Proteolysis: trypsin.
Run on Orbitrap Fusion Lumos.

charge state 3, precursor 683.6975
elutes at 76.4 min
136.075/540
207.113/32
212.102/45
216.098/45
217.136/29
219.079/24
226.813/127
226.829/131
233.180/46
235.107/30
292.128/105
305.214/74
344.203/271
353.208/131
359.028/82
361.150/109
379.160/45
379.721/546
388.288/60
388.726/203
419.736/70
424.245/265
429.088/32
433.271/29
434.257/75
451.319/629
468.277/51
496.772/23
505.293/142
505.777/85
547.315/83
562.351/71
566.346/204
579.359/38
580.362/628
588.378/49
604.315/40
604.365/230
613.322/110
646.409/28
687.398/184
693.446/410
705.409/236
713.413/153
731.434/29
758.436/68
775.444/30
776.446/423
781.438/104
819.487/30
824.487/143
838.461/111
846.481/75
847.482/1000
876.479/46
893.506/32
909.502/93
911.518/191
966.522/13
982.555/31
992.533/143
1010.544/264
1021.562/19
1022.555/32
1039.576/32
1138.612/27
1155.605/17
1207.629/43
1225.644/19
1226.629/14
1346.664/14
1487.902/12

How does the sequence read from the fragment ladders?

Precursor (3+) at m/z 683.6975: neutral mass 2048.071 Da.

y series (read from the C-terminus; start 19.018, water plus a proton):
y1 451.319: +432.301 = K(+304.21)
y2 566.346: +115.027 = maybe D
y3 713.413: +147.067 = F
y4 876.479: +163.066 = Y
From the final y ion to the whole peptide (MH+): 1172.60 = residues left unassigned

b-ion series, N-terminus onward, starting at 1.007 (a proton):
b1 468.277: +467.270 = Y with the terminal +304.21
b 781.438: +313.161 = residues left unassigned
b 838.461: +57.023 = G
b 909.502: +71.041 = A
b 1010.544: +101.042 = T

Joining the ladders at b 1010.544 and y 876.479: 163.06 = Y

Putting the steps together: [+304.2071]-Y<gap 313.161>GATYYF<gap 115.027>K[+304.2071]. This is not a full sequence.

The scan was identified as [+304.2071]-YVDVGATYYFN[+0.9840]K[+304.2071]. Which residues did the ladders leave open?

- VDV: calculated 313.164, observed 313.161
- N[+0.9840]: calculated 115.027, observed 115.027
Peptide mass: 2048.075 Da (calculated).

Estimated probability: 99%
Peak assignments:
mz,ion
451.319,y(1)
136.075,imm. Y
1010.544,b(7)
566.346,y(2)
713.413,y(3)
992.533,b(7)-H2O
838.461,b(5)
781.438,b(4)
909.502,b(6)
305.214,cleaved tag
468.277,b(1)
876.479,y(4)
982.555,a(7)
1155.605,b(8)-H2O